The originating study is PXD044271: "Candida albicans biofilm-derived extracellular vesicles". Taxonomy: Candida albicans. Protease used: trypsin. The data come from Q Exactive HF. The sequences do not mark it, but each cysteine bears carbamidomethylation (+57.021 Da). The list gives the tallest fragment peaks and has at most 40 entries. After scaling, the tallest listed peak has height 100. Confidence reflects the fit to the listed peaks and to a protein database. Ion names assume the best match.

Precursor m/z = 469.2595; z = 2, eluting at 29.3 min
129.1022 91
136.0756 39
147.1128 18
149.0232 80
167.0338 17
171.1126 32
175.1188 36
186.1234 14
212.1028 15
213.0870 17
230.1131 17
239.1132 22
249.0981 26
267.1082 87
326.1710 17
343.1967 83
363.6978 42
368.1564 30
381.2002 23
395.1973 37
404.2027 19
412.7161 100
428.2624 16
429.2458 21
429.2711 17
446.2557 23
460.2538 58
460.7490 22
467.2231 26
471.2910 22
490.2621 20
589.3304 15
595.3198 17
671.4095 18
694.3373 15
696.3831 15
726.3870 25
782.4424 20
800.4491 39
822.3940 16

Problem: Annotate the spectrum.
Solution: [(343.1967, "y3 +PNI"), (471.2910, "y4 +K"), (671.4095, "y6 +TV"), (800.4491, "y7 +E"), (267.1082, "b2 +HE"), (368.1564, "b3 +T"), (467.2231, "b4 +V"), (595.3198, "b5 +K"), (326.1710, "y3-NH3"), (782.4424, "y7-H2O"), (249.0981, "b2-H2O"), (395.1973, "b7-NH3++"), (239.1132, "a2"), (460.2538, "prec-H2O++"), (460.7490, "prec-NH3++"), (212.1028, "internal PN")]

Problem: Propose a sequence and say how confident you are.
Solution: HETVKPNI
Assignment confidence: very strong
Runners-up: none in contention

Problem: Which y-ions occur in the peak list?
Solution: y3, y4, y6 and y7.

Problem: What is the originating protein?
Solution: glutathione transferase (GTT12, A0A1D8PJX4), residues 242 to 249; it is shared, with other genes numbering 1.

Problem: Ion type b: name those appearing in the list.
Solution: b2, b3, b4 and b5.